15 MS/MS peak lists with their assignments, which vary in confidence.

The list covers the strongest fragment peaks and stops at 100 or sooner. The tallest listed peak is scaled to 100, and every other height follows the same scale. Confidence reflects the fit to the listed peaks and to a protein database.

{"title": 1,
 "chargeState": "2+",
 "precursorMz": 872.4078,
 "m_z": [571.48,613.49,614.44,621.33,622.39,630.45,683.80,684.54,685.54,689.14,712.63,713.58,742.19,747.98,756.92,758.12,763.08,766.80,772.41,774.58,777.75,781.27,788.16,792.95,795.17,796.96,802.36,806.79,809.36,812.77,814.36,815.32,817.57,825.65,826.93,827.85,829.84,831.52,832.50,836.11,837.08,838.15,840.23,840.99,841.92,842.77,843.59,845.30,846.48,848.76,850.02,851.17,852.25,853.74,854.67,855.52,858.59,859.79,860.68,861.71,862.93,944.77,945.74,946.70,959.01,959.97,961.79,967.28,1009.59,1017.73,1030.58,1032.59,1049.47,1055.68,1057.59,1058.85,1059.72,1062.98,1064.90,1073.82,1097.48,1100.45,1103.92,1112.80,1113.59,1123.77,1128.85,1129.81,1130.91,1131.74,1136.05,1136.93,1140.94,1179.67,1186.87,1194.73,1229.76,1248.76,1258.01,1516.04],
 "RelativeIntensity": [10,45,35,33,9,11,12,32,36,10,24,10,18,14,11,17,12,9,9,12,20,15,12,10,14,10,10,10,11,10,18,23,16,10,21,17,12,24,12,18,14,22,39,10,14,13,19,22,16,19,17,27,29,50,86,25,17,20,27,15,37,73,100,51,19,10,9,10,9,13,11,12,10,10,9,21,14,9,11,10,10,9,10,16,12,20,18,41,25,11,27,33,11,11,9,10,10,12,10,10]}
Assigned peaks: no ion series assigned
Peptide matches: unassigned

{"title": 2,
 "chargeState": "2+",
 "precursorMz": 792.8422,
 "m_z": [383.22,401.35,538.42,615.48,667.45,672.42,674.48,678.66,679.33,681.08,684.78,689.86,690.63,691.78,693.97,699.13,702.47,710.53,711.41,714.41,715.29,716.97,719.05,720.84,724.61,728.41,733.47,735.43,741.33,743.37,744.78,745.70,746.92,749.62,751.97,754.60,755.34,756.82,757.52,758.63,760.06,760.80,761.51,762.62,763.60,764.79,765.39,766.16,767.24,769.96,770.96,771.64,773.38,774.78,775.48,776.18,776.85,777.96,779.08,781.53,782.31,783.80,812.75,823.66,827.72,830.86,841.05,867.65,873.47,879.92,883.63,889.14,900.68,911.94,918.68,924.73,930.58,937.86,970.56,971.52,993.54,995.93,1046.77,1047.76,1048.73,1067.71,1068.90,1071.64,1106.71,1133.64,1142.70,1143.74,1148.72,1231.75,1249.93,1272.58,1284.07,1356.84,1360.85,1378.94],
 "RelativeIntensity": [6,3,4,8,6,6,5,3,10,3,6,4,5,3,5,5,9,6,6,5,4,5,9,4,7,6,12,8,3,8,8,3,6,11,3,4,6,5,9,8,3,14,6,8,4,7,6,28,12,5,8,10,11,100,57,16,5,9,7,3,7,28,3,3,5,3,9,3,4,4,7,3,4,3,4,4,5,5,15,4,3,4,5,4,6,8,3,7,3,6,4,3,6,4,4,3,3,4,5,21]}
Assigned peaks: {"538.42": "y5", "667.45": "y6", "883.63": "y8", "970.56": "y9", "1071.64": "y10", "1142.70": "y11", "615.48": "b6", "702.47": "b7", "918.68": "b9", "1148.72": "b11", "1378.94": "b13", "771.64": "b8-H2O", "1231.75": "b12-H2O", "783.80": "precursor-H2O++", "971.52": "y9 isotope", "1143.74": "y11 isotope"}
Peptide matches:
* ALEEATSSEETTEST, very high, 99%
Molecular formula: C62H101N15O33 | Precursor mass error: +0.8 ppm | Residues the ladder does not order: A1-E4, S8-E9, T12-E13, S14-T15

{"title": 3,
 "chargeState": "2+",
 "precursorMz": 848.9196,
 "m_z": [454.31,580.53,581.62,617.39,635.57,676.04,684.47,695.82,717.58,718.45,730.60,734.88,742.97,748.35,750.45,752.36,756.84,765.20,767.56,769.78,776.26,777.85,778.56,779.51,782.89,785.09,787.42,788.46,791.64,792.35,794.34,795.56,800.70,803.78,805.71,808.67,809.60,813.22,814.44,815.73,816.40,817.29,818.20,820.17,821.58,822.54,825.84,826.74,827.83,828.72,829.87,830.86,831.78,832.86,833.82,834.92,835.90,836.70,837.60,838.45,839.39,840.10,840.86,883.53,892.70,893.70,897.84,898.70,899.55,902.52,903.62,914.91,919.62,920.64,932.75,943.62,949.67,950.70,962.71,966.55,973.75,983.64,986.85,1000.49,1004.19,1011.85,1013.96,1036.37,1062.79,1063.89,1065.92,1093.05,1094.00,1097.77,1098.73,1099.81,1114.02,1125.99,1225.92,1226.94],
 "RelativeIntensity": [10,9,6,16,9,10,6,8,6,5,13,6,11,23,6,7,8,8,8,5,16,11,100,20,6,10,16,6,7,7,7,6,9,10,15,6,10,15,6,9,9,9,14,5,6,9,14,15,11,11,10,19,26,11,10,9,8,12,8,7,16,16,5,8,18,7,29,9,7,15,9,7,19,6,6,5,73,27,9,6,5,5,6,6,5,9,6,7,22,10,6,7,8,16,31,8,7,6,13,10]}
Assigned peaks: {"778.56": "y7", "892.70": "y8", "949.67": "y9", "1062.79": "y10", "1225.92": "y11", "635.57": "b6", "919.62": "b9", "617.39": "b6-H2O", "730.60": "b7-H2O", "454.31": "b5-H2O or y4", "840.10": "precursor-H2O++", "779.51": "y7 isotope", "893.70": "y8 isotope", "920.64": "b9 isotope", "950.70": "y9 isotope", "1063.89": "y10 isotope", "1226.94": "y11 isotope"}
Peptide matches:
* EGGLDYLGNPNLVHAQ, high, 90%
Molecular formula: C74H113N21O25 | Precursor mass error: +1.8 ppm | Residues the ladder does not order: E1-D5, P10-Q16

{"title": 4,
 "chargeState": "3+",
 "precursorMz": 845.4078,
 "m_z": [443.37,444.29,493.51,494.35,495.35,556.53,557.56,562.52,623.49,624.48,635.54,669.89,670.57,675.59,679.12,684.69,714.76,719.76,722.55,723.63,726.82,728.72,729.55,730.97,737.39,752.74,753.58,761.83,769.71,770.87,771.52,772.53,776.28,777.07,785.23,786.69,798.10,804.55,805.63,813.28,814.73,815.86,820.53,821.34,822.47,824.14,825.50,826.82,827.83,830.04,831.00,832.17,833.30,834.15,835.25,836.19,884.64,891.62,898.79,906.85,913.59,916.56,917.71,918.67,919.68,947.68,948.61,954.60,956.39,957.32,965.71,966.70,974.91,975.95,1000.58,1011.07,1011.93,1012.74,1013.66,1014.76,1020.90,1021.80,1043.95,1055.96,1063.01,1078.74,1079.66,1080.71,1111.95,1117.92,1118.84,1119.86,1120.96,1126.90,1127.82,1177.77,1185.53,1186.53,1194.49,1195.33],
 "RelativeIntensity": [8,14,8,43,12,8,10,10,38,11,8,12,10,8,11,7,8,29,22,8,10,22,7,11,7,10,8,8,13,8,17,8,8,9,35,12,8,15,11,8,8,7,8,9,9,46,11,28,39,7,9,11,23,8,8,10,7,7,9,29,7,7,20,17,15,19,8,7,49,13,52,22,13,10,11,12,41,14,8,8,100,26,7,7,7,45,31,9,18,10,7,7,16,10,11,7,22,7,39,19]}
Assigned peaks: {"494.35": "y4", "623.49": "y5", "722.55": "y6", "965.71": "y8", "1078.74": "y9", "1177.77": "y10", "974.91": "y18++", "785.23": "b15++", "956.39": "b18++", "1020.90": "b19++", "1194.49": "b22++", "954.60": "b9-NH3", "771.52": "a7", "1000.58": "a10", "495.35": "y4 isotope", "624.48": "y5 isotope", "723.63": "y6 isotope", "966.70": "y8 isotope", "1079.66": "y9 isotope"}
Peptide matches:
* VKEDN[Deamidated]PDDGGIESVLDQVESLM[Oxidation]K, moderate, 65%
* VKEDNPDDGGIESVLDQVESLM[Oxidation]K via the M+1 peak, very low, 25%
Deamidation and a 13C precursor both add about 1 Da.

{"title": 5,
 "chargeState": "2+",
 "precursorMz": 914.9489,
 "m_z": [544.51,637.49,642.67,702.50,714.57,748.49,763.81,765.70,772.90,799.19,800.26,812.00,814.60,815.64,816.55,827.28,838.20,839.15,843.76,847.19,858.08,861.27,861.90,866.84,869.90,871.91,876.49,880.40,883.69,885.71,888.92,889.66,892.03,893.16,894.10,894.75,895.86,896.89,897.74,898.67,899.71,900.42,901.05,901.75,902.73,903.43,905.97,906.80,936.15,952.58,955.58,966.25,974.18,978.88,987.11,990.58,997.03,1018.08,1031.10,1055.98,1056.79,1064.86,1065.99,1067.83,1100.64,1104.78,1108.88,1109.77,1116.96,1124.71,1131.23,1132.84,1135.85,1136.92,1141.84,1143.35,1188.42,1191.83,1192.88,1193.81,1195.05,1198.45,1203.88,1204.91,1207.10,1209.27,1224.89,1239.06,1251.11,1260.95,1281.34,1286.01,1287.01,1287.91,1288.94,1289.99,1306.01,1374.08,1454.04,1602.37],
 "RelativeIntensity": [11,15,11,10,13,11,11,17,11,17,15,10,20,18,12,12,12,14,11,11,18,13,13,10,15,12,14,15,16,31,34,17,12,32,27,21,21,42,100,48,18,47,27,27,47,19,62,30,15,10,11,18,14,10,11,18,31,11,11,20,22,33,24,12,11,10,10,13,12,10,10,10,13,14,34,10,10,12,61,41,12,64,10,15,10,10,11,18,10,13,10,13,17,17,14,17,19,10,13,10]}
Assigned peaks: no ion series assigned
Peptide matches: no peptide assigned

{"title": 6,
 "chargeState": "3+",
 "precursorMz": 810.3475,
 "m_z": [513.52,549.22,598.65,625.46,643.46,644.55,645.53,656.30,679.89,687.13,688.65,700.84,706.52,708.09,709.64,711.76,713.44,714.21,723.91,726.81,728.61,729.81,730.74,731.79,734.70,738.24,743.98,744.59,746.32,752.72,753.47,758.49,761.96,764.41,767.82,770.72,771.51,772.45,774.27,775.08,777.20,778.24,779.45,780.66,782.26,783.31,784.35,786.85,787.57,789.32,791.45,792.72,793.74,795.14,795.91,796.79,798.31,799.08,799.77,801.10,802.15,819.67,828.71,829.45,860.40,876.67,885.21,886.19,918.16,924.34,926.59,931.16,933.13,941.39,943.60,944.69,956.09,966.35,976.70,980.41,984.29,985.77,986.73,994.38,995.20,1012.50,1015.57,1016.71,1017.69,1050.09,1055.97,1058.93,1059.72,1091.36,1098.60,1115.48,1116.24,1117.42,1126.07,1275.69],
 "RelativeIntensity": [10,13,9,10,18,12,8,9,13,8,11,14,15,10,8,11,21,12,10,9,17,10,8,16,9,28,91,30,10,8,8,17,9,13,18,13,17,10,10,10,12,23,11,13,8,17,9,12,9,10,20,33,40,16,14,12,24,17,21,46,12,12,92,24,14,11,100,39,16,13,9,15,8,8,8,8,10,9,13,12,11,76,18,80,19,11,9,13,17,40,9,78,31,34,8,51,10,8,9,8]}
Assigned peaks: {"656.30": "y11++", "713.44": "y12++", "828.71": "y14++", "885.21": "y15++", "994.38": "y16++", "1058.93": "y17++", "1115.48": "y18++", "743.98": "y18+++", "774.27": "b6"}
Peptide matches:
* EALEW[Dioxidation]LDDNNTAEKEDFDDK, high, 90%
Molecular formula: C102H149N25O44 | Precursor mass error: +0.7 ppm | Residues the ladder does not order: E1-A2, N10-K20

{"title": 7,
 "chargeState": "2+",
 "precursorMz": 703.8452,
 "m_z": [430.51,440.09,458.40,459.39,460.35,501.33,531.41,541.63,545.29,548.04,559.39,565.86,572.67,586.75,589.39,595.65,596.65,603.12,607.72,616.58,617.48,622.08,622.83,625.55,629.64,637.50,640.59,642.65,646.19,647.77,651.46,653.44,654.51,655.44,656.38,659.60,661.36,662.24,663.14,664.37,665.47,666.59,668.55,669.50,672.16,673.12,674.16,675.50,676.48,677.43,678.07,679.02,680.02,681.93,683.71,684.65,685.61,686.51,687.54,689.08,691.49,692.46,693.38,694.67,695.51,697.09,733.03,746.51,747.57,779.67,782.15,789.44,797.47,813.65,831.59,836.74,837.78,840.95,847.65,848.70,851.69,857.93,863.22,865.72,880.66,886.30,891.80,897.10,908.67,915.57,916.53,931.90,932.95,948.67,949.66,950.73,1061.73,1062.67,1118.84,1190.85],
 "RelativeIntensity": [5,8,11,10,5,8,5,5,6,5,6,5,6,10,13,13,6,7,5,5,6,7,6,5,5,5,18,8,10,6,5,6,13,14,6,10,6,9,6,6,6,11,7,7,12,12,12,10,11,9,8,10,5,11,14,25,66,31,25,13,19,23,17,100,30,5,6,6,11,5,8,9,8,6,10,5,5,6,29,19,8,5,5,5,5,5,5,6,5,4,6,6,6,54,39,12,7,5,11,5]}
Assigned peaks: {"617.48": "y5", "746.51": "y6", "847.65": "y7", "948.67": "y8", "1061.73": "y9", "1118.84": "y10", "595.65": "y11++", "646.19": "y12++", "458.40": "b5", "559.39": "b6", "789.44": "b8", "694.67": "precursor-H2O++", "848.70": "y7 isotope", "949.66": "y8 isotope", "1062.67": "y9 isotope"}
Peptide matches:
* DTAGLTTENNELK via the M+1 peak, very high, 99%
Molecular formula: C57H96N16O25 | Residues the ladder does not order: N9-K13

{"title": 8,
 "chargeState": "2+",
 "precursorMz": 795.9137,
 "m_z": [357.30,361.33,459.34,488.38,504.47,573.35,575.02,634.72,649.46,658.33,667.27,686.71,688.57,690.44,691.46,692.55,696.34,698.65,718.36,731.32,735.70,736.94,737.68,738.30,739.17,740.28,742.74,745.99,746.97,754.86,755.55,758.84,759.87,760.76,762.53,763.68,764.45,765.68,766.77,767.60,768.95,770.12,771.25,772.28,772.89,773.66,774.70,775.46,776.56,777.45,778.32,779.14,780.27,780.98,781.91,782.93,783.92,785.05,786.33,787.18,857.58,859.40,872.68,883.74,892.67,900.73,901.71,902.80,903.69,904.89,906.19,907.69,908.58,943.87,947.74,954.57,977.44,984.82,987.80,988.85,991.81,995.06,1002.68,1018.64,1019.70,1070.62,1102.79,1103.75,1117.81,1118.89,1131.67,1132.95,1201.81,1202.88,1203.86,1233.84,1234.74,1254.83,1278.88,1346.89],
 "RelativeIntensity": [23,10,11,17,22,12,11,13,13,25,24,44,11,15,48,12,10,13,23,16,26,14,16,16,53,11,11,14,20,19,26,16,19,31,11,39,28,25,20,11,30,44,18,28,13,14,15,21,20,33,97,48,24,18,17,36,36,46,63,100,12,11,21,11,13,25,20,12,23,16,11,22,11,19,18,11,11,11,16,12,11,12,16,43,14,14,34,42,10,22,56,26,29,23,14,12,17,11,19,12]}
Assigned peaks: {"459.34": "y4", "872.68": "y8", "987.80": "y9", "1102.79": "y10", "1201.81": "y11", "488.38": "b5", "775.46": "b8", "1018.64": "b10", "1131.67": "b11", "1346.89": "b13", "686.71": "y6 or y13++", "786.33": "precursor-H2O++", "988.85": "y9 isotope", "1019.70": "b10 isotope", "1202.88": "y11 isotope"}
Peptide matches:
* AFGLVDDGENISKPK via the M+1 peak, very high, 99%
Molecular formula: C70H112N18O24 | Residues the ladder does not order: A1-L4, E9-N10, S12-K13, P14-K15

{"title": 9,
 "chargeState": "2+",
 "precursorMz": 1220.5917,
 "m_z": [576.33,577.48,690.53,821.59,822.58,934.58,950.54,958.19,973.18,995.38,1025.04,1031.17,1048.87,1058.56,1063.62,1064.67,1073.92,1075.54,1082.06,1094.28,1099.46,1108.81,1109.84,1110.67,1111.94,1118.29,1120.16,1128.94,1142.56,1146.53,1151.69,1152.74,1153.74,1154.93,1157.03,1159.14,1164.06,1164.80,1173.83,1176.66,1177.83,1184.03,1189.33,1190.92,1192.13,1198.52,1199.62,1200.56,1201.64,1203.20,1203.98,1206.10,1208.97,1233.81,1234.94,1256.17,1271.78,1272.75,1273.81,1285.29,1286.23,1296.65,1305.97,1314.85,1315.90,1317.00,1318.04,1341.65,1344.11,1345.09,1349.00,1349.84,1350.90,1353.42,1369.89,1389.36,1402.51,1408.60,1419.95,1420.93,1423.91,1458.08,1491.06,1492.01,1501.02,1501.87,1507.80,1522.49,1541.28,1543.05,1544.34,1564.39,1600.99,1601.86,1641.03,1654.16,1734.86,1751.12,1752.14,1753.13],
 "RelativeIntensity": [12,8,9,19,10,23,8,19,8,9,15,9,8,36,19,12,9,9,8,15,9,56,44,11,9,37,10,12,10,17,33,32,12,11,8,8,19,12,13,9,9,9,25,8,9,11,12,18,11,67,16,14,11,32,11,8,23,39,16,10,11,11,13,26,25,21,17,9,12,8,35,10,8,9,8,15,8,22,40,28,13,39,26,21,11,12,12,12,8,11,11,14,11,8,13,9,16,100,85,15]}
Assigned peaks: {"821.59": "y6", "934.58": "y7", "1063.62": "y8", "1176.66": "y9", "1233.81": "y10", "1349.00": "y11", "1419.95": "y12", "1491.06": "y13", "1654.16": "y14", "1751.12": "y15", "1128.94": "y19++", "690.53": "b6", "950.54": "b8", "822.58": "y6 isotope", "1064.67": "y8 isotope", "1234.94": "y10 isotope", "1349.84": "y11 isotope", "1420.93": "y12 isotope", "1492.01": "y13 isotope", "1752.14": "y15 isotope"}
Peptide matches:
* LAINDYPYAADGLEIW[Dioxidation]DAIER, high, 85%
* something unlisted, very low, 15%
Molecular formula: C110H162N26O37 | Precursor mass error: +3.9 ppm | Residues the ladder does not order: L1-A2, I3-Y6, W16-R21

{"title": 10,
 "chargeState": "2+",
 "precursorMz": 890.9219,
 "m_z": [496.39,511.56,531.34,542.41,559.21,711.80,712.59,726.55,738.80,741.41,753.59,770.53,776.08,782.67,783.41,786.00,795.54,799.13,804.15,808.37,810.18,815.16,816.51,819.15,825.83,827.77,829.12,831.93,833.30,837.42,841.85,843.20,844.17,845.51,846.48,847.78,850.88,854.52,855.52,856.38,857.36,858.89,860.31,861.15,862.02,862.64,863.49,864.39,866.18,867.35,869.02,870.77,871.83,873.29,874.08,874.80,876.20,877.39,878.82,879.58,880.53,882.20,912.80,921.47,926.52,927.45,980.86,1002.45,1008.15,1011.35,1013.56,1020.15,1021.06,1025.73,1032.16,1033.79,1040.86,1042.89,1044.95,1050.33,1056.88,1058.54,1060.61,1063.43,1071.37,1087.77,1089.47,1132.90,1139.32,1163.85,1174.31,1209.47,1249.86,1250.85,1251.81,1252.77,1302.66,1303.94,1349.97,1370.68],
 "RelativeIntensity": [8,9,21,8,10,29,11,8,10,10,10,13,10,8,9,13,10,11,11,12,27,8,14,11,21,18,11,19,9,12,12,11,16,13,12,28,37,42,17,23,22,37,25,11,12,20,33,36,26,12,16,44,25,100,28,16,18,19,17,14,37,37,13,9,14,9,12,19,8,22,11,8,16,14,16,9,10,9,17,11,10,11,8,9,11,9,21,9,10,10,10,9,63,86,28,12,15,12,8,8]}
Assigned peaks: no ion series assigned
Peptide matches: no reliable match

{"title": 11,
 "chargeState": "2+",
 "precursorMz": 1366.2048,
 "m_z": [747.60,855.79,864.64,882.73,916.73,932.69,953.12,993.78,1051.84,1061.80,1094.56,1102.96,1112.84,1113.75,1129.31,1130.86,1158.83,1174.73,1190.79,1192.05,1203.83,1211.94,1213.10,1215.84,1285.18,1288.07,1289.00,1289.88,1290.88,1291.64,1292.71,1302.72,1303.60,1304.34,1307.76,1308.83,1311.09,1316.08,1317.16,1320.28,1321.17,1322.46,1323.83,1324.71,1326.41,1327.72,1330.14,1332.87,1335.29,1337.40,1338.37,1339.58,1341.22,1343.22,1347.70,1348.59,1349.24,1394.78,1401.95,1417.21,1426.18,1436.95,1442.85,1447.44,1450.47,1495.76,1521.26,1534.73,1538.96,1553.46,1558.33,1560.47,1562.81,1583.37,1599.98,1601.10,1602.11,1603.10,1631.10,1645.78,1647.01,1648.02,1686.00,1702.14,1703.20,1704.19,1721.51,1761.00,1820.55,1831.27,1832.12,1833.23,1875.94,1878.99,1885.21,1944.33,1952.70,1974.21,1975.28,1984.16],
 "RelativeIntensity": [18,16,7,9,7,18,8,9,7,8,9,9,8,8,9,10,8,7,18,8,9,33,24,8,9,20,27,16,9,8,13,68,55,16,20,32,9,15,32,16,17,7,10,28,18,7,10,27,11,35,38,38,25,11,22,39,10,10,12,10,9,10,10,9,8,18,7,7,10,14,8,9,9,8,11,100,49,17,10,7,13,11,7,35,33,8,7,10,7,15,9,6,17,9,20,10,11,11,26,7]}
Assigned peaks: {"747.60": "y7", "932.69": "y9", "1061.80": "y10", "1174.73": "y11", "1288.07": "y12", "1601.10": "y15", "1702.14": "y16", "1831.27": "y17", "1944.33": "y18", "1130.86": "b11", "1984.16": "b19", "882.73": "b9-H2O", "1112.84": "b11-H2O", "1538.96": "b15-H2O", "1602.11": "y15 isotope", "1703.20": "y16 isotope", "1832.12": "y17 isotope"}
Peptide matches:
* ITAATLSELETPSELLENAGSIVDTR via the M+1 peak, moderate, 70%
* something unlisted, very low, 30%

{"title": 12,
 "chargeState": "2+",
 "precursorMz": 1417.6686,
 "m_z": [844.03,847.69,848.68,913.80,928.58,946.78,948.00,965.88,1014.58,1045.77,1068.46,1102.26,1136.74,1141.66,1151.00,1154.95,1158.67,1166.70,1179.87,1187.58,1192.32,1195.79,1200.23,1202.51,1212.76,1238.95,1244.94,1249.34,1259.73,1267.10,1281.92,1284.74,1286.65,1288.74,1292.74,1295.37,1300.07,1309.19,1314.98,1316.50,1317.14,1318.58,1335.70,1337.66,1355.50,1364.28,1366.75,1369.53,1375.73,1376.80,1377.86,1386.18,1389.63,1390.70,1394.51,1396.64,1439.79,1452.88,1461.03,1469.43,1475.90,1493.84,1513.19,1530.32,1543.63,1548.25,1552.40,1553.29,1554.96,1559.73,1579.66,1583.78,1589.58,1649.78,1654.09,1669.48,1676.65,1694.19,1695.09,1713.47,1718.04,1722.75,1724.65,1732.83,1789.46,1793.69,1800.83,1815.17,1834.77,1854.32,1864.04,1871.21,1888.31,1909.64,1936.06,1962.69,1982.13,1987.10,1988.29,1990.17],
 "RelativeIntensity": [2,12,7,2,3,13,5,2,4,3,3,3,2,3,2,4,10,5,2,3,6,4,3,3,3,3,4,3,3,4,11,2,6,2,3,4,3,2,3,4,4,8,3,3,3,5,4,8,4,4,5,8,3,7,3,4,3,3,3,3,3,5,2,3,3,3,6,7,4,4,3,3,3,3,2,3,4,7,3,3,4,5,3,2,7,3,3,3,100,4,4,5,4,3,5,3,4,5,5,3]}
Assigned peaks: {"847.69": "y8", "946.78": "y9", "1045.77": "y10", "1158.67": "y11", "1987.10": "b19", "848.68": "y8 isotope", "1988.29": "b19 isotope"}
Peptide matches:
* ENGEQAVEADMDEGSLLVVPANYPSAK via the M+1 peak, very low, 30%
* EN[Deamidated]GEQAVEADMDEGSLLVVPANYPSAK, very low, 15%
* something unlisted, low, 55%
Deamidation and a 13C precursor both add about 1 Da.

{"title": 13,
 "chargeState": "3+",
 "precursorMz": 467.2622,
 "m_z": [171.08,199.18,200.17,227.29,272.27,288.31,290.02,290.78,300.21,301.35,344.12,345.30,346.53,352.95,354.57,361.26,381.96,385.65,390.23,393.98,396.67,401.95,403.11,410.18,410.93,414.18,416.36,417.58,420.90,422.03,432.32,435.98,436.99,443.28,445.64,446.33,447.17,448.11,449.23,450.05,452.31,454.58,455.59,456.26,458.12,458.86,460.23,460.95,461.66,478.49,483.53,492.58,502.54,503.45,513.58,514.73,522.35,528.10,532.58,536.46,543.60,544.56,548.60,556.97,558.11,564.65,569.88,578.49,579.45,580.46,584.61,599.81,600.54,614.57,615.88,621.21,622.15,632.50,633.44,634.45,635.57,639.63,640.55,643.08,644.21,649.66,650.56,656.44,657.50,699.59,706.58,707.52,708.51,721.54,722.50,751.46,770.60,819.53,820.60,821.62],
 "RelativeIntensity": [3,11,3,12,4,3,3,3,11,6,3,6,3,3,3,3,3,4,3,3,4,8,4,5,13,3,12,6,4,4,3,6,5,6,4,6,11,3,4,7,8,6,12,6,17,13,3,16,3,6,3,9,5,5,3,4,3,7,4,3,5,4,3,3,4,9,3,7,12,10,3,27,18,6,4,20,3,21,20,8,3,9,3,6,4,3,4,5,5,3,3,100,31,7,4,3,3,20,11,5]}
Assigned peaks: {"345.30": "y3", "416.36": "y4", "579.45": "y5", "447.17": "y8++", "564.65": "y10++", "621.21": "y11++", "492.58": "b9++"}
Peptide matches:
* GTIVHVN[Deamidated]VYAIGR, low, 55%
* something unlisted, low, 45%

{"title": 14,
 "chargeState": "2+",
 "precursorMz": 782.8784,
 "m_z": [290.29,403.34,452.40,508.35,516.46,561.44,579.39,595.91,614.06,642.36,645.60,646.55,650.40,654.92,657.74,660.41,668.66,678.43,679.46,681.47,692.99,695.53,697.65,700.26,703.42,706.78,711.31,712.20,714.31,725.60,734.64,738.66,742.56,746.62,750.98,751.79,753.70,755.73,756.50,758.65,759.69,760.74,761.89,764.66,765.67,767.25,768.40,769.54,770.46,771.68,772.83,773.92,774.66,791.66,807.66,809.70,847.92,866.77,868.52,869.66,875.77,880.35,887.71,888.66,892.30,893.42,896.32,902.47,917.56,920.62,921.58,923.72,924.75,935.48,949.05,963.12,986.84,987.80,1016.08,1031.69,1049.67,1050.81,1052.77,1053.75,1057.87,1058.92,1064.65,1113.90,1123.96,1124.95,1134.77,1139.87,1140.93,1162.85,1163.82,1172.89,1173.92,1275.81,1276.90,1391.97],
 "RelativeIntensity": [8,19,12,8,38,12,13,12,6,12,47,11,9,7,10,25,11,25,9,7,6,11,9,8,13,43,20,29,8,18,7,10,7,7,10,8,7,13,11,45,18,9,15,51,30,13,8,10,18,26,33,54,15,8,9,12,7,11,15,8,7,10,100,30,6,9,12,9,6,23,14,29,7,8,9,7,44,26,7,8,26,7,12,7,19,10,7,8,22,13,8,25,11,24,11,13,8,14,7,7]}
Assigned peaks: {"290.29": "y2", "403.34": "y3", "516.46": "y4", "645.60": "y5", "758.65": "y6", "887.71": "y7", "986.84": "y8", "1057.87": "y9", "1172.89": "y10", "508.35": "b4", "579.39": "b5", "678.43": "b6", "807.66": "b7", "920.62": "b8", "1049.67": "b9", "1162.85": "b10", "1275.81": "b11", "561.44": "b5-H2O", "660.41": "b6-H2O", "1031.69": "b9-H2O", "1134.77": "a10", "773.92": "precursor-H2O++", "646.55": "y5 isotope", "679.46": "b6 isotope", "759.69": "y6 isotope", "888.66": "y7 isotope", "921.58": "b8 isotope", "987.80": "y8 isotope", "1050.81": "b9 isotope", "1058.92": "y9 isotope", "1163.82": "b10 isotope", "1173.92": "y10 isotope", "1276.90": "b11 isotope"}
Peptide matches:
* SSW[Dioxidation]DAVELEILDR, high, 85%
* something unlisted, very low, 15%
Molecular formula: C67H105N17O26 | Precursor mass error: +0.4 ppm | Residues the ladder does not order: S1-W3, D12-R13

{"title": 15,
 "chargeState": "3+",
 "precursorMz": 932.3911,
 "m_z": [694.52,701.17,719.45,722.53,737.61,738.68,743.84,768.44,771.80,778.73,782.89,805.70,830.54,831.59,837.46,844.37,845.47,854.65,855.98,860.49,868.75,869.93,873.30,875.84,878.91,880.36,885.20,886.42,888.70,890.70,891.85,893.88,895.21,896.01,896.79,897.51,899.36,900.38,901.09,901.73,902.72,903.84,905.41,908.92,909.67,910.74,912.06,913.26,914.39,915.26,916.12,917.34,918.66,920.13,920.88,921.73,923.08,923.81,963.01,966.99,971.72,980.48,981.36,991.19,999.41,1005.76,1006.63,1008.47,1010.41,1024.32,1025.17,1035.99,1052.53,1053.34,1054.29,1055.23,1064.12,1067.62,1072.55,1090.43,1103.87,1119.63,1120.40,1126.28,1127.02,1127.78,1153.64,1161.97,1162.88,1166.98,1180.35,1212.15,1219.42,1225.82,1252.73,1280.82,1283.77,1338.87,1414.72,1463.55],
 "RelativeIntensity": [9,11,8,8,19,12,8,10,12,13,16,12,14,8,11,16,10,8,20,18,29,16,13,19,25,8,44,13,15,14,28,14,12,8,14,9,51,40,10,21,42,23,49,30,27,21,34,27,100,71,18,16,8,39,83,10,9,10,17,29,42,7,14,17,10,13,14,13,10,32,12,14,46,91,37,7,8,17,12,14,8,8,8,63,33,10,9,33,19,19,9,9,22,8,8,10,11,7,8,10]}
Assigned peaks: {"737.61": "y13++", "844.37": "y15++", "908.92": "y16++", "1024.32": "y18++", "1052.53": "y19++", "1126.28": "y20++", "1161.97": "y21++", "1090.43": "b11-NH3"}
Peptide matches:
* AATNDAFGDDEVDGQSAM[Oxidation]EIHQEDGR via the M+1 peak, low, 60%
* something unlisted, low, 40%

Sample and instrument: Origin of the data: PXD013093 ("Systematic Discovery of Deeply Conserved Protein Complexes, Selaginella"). Sample source (organism): Selaginella moellendorffii. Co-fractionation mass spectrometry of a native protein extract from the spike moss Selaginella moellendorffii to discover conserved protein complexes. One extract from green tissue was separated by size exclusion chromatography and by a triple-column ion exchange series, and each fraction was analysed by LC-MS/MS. The protease here was trypsin. Instrument of acquisition: Orbitrap Fusion Lumos. The fragment scans are low resolution (about ±0.5 m/z).